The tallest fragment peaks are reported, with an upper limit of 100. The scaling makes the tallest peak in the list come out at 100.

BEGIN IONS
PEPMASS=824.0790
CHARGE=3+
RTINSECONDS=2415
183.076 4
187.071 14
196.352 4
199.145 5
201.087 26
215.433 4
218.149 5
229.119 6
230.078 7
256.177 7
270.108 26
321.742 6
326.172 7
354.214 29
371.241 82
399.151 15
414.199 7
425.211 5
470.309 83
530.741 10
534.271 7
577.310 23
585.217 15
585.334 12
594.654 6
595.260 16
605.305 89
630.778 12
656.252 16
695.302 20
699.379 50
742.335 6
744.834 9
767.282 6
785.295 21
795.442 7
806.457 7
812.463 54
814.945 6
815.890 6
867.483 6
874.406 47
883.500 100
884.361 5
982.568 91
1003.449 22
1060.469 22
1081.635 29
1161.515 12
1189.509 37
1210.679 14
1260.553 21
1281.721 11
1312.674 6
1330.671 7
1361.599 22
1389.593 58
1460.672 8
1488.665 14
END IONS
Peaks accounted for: 883.500: y8, 982.568: y9, 605.305: b5, 470.309: y4, 371.241: y3, 1389.593: b13, 812.463: y7, 699.379: y6, 874.406: b8, 1189.509: b11, 354.214: y3-NH3, 1081.635: y10, 270.108: internal-PGD, 201.087: internal-EA, 577.310: a5, 1060.469: b10, 1361.599: a13, 1003.449: b9, 1260.553: b12, 695.302: b13^2, 595.260: b11^2, 585.217: internal-PGDEGE, 399.151: internal-PGDE, 1210.679: y11, 187.071: internal-EG, 1488.665: b14, 630.778: b12^2, 585.334: y5, 1161.515: a11, 1281.721: y12, 530.741: b10^2, 744.834: b14^2, 1460.672: a14, 414.199: internal-ALND, 230.078: internal-ND, 534.271: b4, 795.442: y7-NH3, 256.177: b2, 229.119: internal-EV, 199.145: internal-VV, 183.076: internal-EA-H2O
Potential peptides:
1. VRDYAPGDEGEAEVVALNDVPVR - almost certain, 99%
Modified residues: none
Monoisotopic mass: 2469.2136 Da
Mass error: +0.6 ppm
Cleavages seen: 16 of 22
From protein: CRISPR-associated protein, CT1976 family (CT1976, Q8KB22)
Protein positions: 195-217
Organism: Chlorobaculum tepidum
Order not fixed by the main ion series: V1-R2, D3-Y4, P6-D8, P21-R23

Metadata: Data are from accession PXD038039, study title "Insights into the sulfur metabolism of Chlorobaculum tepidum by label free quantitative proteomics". The sample was obtained from Chlorobaculum tepidum TLS. Recorded for this sample: material: extracellular sulfur globules; time: 40 hours post incubation. Digestion enzyme: trypsin. Which fragmentation method? HCD.